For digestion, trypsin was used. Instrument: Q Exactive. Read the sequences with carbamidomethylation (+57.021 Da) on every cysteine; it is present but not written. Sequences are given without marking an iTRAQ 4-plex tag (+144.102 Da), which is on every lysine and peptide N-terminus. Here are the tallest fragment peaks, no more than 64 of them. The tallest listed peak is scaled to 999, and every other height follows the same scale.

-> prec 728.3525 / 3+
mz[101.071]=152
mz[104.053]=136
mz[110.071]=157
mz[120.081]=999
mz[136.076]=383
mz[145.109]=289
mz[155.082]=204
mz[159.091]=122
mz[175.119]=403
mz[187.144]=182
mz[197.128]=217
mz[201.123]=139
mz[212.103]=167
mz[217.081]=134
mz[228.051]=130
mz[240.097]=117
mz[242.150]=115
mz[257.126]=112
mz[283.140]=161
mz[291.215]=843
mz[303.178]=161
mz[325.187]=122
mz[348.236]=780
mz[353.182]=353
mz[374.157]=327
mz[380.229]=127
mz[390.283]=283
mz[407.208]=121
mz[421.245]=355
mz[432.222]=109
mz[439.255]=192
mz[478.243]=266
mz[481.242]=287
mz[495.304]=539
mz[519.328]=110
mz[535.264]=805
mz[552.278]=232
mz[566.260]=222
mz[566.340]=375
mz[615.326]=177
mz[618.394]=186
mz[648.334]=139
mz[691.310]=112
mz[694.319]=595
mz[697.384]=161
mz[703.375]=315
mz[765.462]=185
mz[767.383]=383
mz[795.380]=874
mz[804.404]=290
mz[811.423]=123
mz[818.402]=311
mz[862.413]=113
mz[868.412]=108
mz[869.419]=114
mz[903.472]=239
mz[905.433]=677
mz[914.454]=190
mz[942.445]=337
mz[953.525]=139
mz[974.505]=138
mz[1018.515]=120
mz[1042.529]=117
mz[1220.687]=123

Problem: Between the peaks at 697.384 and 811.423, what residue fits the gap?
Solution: That is a gap of 114.039, so it matches asparagine (N) (residue mass 114.043).

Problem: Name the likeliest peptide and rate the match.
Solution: {"DFAGPYFVSEDNMAFGK": "99%"}

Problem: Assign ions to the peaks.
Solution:
104.053 imm M
120.081 imm F
136.076 imm Y
145.109 whole tag
291.215 y1
348.236 y2
407.208 b2
478.243 b3
495.304 y3
535.264 b4
566.340 y4
697.384 y5
767.383 a6
795.380 b6
811.423 y6
914.454 a7
942.445 b7